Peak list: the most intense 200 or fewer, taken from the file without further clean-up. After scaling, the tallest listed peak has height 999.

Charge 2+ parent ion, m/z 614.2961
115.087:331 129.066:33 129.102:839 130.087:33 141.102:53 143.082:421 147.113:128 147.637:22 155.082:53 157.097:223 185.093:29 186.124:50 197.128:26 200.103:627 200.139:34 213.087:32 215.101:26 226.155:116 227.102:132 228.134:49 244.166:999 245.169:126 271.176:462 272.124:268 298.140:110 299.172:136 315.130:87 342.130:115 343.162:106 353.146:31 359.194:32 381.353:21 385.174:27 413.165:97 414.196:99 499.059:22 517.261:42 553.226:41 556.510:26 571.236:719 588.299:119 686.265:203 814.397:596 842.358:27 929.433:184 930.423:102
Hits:
1. AAGVDPEASADPK: confident
Molecular formula: C51H82N14O21
Theoretical neutral mass: 1226.5779 Da
Error: -0.2 ppm
Bond coverage: 9 of 12
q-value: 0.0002
Fragment annotation: 147.113 (y1); 244.166 (y2); 359.194 (y3); 517.261 (y5); 588.299 (y6); 814.397 (y8); 929.433 (y9); 143.082 (b2); 200.103 (b3); 299.172 (b4); 414.196 (b5); 129.102 (y1-H2O); 130.087 (y1-NH3); 226.155 (y2-H2O); 115.087 (a2); 271.176 (a4); 129.066 (internal AG); 157.097 (internal GV); 185.093 (internal DP-CO); 213.087 (internal DP); 215.101 (internal VD); 227.102 (internal PE); 228.134 (internal AGV); 272.124 (internal GVD); 298.140 (internal PEA); 342.130 (internal DPE); 343.162 (internal AGVD); 385.174 (internal PEAS); 413.165 (internal DPEA); 571.236 (internal PEASAD); 245.169 (y2 isotope)

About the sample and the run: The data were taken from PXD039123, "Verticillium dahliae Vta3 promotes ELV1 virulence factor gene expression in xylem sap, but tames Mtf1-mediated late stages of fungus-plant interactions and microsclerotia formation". organism=Verticillium dahliae JR2. Conditions of this sample: strain: JR2; material: mycelium; medium: potato dextrose medium; time: 5 days growth; extract: GFP-Trap pull-down eluate. The proteins had been digested by trypsin. Instrument used: Q Exactive HF. The peak lists were processed by MaxQuant, which moves fragments of known charge to their 1+ m/z.